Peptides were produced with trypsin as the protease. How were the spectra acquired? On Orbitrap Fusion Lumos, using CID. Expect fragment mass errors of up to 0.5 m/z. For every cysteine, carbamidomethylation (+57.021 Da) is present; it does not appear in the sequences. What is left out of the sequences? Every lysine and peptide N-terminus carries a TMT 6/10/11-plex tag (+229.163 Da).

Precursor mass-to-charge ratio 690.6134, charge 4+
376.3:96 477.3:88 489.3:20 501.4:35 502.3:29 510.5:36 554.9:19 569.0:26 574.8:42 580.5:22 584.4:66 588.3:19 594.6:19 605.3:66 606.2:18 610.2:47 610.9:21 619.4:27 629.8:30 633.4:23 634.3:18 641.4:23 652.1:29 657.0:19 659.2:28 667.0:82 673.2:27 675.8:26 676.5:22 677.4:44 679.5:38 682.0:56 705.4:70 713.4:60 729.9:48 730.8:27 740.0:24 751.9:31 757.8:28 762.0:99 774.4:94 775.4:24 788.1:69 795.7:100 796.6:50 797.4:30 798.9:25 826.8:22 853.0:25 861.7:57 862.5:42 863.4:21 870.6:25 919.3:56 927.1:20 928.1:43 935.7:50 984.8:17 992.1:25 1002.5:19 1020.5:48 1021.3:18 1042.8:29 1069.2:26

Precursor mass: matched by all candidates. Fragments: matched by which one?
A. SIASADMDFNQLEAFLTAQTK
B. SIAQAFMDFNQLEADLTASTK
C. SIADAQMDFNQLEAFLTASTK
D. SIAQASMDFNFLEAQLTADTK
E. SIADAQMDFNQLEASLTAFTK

A, sequence SIASADMDFNQLEAFLTAQTK. b and y ions that find a matching peak: 16 for A, 4 for B, 3 for C, 4 for D and 4 for E.

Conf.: 0.99
Peak assignments: {"376.3": "y1", "477.3": "y2", "501.4": "b3", "554.9": "y8++", "588.3": "b4", "605.3": "y3", "606.2": "y3 isotope", "619.4": "y9++", "641.4": "b5-H2O or b10++", "675.8": "y10++", "676.5": "y4", "705.4": "b11++", "740.0": "y11++", "762.0": "b12++", "774.4": "b6", "775.4": "b6 isotope", "853.0": "b14-H2O++", "870.6": "y13++", "928.1": "y14++", "935.7": "b15++", "992.1": "b16++", "1002.5": "b8-H2O", "1020.5": "b8", "1069.2": "b18-H2O++"}